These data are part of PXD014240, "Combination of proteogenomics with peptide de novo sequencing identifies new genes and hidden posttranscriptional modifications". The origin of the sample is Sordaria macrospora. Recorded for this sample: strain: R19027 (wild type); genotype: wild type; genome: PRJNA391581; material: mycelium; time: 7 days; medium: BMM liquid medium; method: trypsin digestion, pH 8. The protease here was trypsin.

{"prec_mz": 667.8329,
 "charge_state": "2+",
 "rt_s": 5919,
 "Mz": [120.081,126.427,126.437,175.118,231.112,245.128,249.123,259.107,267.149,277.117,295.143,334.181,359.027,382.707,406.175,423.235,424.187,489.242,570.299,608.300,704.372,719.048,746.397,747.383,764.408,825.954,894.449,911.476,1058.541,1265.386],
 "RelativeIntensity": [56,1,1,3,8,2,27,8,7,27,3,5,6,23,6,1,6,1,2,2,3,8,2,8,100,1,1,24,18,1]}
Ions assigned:
y1 +R: 175.118
y3 +FT: 423.235
y4 +F: 570.299
y5++ +P: 334.181
y6 +P: 764.408
y6++: 382.707
y7 +F: 911.476
y8 +F: 1058.541
b2 +EF: 277.117
b3 +F: 424.187
y6-H2O: 746.397
y6-NH3: 747.383
y7-NH3: 894.449
b2-H2O: 259.107
b3-H2O: 406.175
a2: 249.123
int FP: 245.128
int FF-CO: 267.149
int FF: 295.143
Imm-F: 120.081
Match: EFFFPPFFTR, probability 99%
Modifications: none
Elemental formula: C70H87N13O14
Error: +1.3 ppm
Share of listed intensity explained: 91%
Bonds covered: 7 of 9
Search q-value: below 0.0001
Protein: ESCRT-II complex subunit VPS25 (SMACR_06323, A0A8S9A217)
Location: 46-55
Organism: Sordaria macrospora
Order not shown by the fragments: E1-F2, F8-T9